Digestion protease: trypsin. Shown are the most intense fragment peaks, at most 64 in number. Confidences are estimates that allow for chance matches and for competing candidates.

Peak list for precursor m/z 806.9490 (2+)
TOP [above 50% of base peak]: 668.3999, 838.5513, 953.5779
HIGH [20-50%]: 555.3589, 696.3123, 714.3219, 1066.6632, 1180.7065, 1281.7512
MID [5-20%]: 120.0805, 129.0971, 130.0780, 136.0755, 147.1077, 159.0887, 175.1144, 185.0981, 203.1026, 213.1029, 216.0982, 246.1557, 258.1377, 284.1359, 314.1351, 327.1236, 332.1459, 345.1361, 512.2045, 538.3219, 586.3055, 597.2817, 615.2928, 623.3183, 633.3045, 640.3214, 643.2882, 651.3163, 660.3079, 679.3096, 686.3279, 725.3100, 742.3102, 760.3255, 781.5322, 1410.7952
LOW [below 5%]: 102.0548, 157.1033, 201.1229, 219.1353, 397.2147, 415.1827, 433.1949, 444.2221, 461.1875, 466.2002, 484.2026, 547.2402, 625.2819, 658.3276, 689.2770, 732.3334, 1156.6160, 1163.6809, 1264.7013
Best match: TTETNLDGILPLVAR, very strong, 99%
Molecular formula: C70H121N19O24
Precursor mass error: +0.2 ppm
Explained intensity: 48%
Backbone bonds with an ion: 9 of 14
Order not shown by the fragments: P11-V13, A14-R15
Explained peaks: immonium E = 102.05, b2 = 203.10, internal TN = 216.10, y2 = 246.16, b3-18 = 314.14, b3 = 332.15, b4-18 = 415.18, b4 = 433.19, b5 = 547.24, y5 = 555.36, b6-17 = 643.29, y7 = 781.53, y8 = 838.55, y9 = 953.58, y10 = 1066.66, y11-17 = 1163.68, y11 = 1180.71, y12 = 1281.75, y13 = 1410.80